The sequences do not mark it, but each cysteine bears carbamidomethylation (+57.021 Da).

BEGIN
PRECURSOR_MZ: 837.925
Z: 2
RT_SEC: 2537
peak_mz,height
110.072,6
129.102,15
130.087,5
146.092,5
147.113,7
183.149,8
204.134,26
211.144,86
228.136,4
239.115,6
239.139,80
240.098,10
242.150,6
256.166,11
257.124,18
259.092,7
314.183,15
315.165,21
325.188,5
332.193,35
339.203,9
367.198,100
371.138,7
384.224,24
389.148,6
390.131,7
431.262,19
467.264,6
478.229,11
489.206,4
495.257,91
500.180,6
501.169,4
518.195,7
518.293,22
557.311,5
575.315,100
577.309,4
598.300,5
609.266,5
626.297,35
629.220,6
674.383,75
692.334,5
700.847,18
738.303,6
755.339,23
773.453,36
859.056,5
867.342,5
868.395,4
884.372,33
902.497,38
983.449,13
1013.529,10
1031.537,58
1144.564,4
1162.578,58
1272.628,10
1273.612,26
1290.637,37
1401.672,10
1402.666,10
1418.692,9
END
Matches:
1. [+42.0106]-TLQQMEEVVGSVQGK	high, 99%
Matched intensity: 80%
Cleavages seen: 13 of 14
Measured neutral mass: 1673.835 Da
Order not shown by the fragments: T1-L2
Peak assignments: 147.11 -> y1 | 204.13 -> y2 | 332.19 -> y3 | 431.26 -> y4 | 518.29 -> y5 | 575.32 -> y6 | 674.38 -> y7 | 773.45 -> y8 | 902.50 -> y9 | 1031.54 -> y10 | 1162.58 -> y11 | 1290.64 -> y12 | 1418.69 -> y13 | 129.10 -> y1-H2O | 130.09 -> y1-NH3 | 314.18 -> y3-H2O | 315.17 -> y3-NH3 | 1013.53 -> y10-H2O | 1144.56 -> y11-H2O | 1272.63 -> y12-H2O | 1273.61 -> y12-NH3 | 1401.67 -> y13-NH3 | 700.85 -> y13-H2O++ | 239.14 -> b2-H2O | 367.20 -> b3-H2O | 495.26 -> b4-H2O | 626.30 -> b5-H2O | 755.34 -> b6-H2O | 983.45 -> b8-H2O | 228.14 -> VQ internal | 242.15 -> LQ internal | 256.17 -> VVG internal | 257.12 -> QQ internal | 259.09 -> EE internal | 371.14 -> QME-H2O internal | 389.15 -> QME internal | 390.13 -> MEE internal | 518.20 -> QMEE internal | 1402.67 -> y13-NH3 isotope

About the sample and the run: Taxon: Homo sapiens. Protease: trypsin. The experiment used HCD for fragmentation.